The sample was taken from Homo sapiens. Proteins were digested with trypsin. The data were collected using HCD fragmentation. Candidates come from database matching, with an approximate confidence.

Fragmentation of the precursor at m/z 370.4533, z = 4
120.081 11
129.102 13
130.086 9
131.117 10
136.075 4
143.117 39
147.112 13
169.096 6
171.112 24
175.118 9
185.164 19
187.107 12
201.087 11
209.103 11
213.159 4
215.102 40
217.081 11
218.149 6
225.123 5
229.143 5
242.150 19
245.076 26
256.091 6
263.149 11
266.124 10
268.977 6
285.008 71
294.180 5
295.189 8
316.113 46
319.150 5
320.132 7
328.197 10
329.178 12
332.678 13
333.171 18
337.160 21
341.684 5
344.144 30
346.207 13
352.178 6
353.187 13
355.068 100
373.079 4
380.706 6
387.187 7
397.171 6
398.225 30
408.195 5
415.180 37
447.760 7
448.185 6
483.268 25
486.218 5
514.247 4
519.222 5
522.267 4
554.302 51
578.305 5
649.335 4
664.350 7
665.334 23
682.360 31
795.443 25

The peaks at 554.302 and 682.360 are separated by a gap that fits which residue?
The distance between the peaks is 128.058, which fits the residue mass of glutamine (Q), 128.059.

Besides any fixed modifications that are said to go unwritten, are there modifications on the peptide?
Nope.

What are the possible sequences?
1. VDEAVAVLQAHQAK (99%)

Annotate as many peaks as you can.
y1 147.112; y2 218.149; y3 346.207; y4 483.268; y5 554.302; y6 682.360; y6++ 341.684; y7 795.443; y7++ 398.225; y8++ 447.760; b2 215.102; b3 344.144; b4 415.180; b5 514.247; y1-H2O 129.102; y1-NH3 130.086; y3-H2O 328.197; y3-NH3 329.178; y6-NH3 665.334; y6-NH3++ 333.171; b4-H2O 397.171; a2 187.107; a4 387.187; int. AVA 242.150; int. DEA 316.113; int. QAH 337.160; int. AHQA 408.195

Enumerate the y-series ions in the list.
y1, y2, y3, y4, y5, y6, y7 and y8.

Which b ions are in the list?
b2, b3, b4 and b5.